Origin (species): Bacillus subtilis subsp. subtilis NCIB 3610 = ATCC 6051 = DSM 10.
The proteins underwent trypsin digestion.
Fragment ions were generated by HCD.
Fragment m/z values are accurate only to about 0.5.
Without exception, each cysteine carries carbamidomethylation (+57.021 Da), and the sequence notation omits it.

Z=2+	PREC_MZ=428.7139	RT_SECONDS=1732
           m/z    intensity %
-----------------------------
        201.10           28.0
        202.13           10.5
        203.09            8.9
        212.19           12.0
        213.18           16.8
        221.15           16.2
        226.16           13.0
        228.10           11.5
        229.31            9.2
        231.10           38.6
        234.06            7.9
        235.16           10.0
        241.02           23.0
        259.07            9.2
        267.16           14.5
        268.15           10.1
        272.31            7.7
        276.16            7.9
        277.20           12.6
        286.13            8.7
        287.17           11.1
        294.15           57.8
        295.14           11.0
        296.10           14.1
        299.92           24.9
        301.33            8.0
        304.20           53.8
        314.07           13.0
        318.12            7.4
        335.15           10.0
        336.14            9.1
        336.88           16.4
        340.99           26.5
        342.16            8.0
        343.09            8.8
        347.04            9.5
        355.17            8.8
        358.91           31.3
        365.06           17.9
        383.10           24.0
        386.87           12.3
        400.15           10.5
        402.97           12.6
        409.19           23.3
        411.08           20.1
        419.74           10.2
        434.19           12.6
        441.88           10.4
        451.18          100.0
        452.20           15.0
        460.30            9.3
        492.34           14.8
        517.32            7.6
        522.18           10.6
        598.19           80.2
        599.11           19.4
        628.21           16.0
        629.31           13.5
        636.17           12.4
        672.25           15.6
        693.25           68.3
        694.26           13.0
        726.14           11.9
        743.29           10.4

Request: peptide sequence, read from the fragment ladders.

With a charge of 2+, the precursor at m/z 428.7139 amounts to 855.413 Da as a neutral molecule.

We read the y series from the C-terminus, starting from water plus a proton (19.018):
y2 294.15: +275.13 = perhaps C(+57.02) + D, or F + K/Q, or K/Q + M(+15.99) (order unknown)
y3 409.19: +115.04 = D
y4 522.18: +112.99 = L/I
y5 636.17: +113.99 = N
y6 693.25: +57.08 = G
Step from the last y ion to MH+: 163.17 = Y

The b ladder begins at 1.007 (a proton) and is read from the N-terminus:
b2 221.15: +220.14 = perhaps G + Y (order unknown)
b3 335.15: +114.00 = N

Putting the steps together: YGNLD[275.13]. This is not a full sequence. L stands for leucine or isoleucine, which have the same mass.

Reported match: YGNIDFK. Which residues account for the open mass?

275.13 Da is FK, whose residues add up to 275.163.
Peptide mass: 855.413 Da (calculated).

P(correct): 0.98
Peak assignments: b2 = 221.15, y2-H2O = 276.16, y2 = 294.15, b3-NH3 = 318.12, b3 = 335.15, y3 = 409.19, prec-H2O 2+ = 419.74, y4 = 522.18, y5 = 636.17, y6 = 693.25, y6 iso1 = 694.26